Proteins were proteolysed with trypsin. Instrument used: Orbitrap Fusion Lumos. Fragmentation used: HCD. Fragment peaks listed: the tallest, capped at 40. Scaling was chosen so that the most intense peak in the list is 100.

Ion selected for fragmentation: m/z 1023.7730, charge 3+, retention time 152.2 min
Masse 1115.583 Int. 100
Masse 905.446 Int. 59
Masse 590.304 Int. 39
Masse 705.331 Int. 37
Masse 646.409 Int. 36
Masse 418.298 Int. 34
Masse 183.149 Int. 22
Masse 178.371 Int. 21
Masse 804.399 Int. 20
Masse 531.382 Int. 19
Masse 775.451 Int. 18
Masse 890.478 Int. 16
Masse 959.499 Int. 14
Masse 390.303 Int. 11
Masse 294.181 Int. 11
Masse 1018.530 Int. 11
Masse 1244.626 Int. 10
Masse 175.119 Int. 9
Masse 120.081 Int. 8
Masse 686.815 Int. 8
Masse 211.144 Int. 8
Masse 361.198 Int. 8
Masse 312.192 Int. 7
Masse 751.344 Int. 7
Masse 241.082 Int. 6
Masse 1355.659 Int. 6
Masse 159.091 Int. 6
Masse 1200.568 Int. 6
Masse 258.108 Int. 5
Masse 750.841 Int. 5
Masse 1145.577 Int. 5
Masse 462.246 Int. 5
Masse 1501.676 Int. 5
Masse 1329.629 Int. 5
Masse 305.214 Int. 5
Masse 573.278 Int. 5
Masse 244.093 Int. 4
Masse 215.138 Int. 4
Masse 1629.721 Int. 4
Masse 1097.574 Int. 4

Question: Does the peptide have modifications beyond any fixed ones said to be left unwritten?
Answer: Yes. To report: a TMTpro tag on the N-terminus, phosphorylation on S6 and phosphorylation on S8.

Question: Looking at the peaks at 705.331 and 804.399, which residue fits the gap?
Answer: The match is valine (V): gap 99.068, residue mass 99.068.

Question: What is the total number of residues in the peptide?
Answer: It has 22 residues.

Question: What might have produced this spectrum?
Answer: (+304.21)-ILDEDS(+79.97)WS(+79.97)DGDQEPITVDQTWR 99%

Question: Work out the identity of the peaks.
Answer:
* 175.119 = y1
* 361.198 = y2
* 462.246 = y3
* 590.304 = y4
* 705.331 = y5
* 804.399 = y6
* 905.446 = y7
* 1018.530 = y8
* 1115.583 = y9
* 1244.626 = y10
* 418.298 = b1
* 531.382 = b2
* 646.409 = b3
* 775.451 = b4
* 890.478 = b5
* 573.278 = y4-NH3
* 1097.574 = y9-H2O
* 1355.659 = y11-NH3
* 959.499 = b6-H3PO4
* 1145.577 = b7-H3PO4
* 390.303 = a1
* 183.149 = internal-PI-CO
* 211.144 = internal-PI
* 215.138 = internal-IT
* 244.093 = internal-DQ
* 258.108 = internal-QE
* 294.181 = internal-PIT-H2O
* 312.192 = internal-PIT
* 159.091 = imm(W)
* 305.214 = whole tag

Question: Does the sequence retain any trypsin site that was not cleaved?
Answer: Missed sites: 0.

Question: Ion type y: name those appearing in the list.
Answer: y1, y2, y3, y4, y5, y6, y7, y8, y9 and y10.